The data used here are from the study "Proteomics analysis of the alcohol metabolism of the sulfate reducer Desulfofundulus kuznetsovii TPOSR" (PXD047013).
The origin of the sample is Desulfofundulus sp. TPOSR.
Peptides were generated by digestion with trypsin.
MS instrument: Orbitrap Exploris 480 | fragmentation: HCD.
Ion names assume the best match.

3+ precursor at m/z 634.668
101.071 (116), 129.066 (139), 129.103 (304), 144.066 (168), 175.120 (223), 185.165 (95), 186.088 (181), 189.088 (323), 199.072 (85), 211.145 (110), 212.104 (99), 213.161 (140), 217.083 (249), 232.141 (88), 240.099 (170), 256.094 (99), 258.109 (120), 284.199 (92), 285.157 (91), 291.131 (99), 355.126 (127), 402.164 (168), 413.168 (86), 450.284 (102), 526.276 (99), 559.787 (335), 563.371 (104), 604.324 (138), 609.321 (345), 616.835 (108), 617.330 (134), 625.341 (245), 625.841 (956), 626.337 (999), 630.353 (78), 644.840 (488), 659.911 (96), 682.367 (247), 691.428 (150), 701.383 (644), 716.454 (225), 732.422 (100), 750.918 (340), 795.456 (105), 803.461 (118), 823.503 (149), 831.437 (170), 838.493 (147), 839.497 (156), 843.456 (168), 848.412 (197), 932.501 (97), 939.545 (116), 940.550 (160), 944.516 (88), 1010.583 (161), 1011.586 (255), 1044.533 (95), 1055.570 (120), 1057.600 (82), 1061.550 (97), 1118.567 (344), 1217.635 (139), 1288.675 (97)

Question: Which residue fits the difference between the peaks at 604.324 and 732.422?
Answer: Observed difference: 128.098. Matching residue: lysine (K). Residue mass: 128.095.

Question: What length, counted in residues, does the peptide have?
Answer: 18 amino acid residues.

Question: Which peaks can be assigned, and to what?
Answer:
mz,ion
175.120,y1
232.141,y2
604.324,y5
732.422,y6
803.461,y7
932.501,y8
1061.550,y9
1118.567,y10
559.787,y10++
1217.635,y11
609.321,y11++
1288.675,y12
644.840,y12++
701.383,y13++
750.918,y14++
843.456,y16++
217.083,b2
402.164,b4
199.072,b2-H2O
256.094,b3-H2O
189.088,a2
284.199,int. VLA
285.157,int. GQV
101.071,imm. Q

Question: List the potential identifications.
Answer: DTGQVLAVGEEAKQMIGR (very strong, 99%)

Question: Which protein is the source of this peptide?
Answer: Cell shape-determining protein MreB (mreB, A0A1M6FJQ7, Desulfofundulus thermosubterraneus), residues 41 to 58.